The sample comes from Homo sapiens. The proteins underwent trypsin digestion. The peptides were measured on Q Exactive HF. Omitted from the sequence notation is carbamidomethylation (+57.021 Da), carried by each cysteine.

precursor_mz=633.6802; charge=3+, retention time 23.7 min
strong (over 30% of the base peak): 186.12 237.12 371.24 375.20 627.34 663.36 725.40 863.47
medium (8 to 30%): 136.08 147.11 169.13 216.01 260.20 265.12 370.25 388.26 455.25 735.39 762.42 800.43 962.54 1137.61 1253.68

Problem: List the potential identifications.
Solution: TYGKPVPGHVTVSICRK, near certain

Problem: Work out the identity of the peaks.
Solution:
  136.08 Y immonium
  147.11 y1
  186.12 int. GK
  237.12 a2
  265.12 b2
  627.34 y11^2+
  663.36 y5
  725.40 y13^2+
  762.42 y6
  800.43 b8
  863.47 y7
  962.54 y8
  1137.61 b11
  1253.68 y11

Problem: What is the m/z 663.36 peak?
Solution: It is y5 at m/z 663.36: the last 5 residues (SICRK), charge 1+.

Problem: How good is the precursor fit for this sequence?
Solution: The calculated m/z is 633.6805, so the error is -0.5 ppm.

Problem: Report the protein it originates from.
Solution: Alpha-2-macroglobulin (A2M, P01023), residues 255 to 271.

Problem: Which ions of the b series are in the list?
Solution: b2, b8 and b11.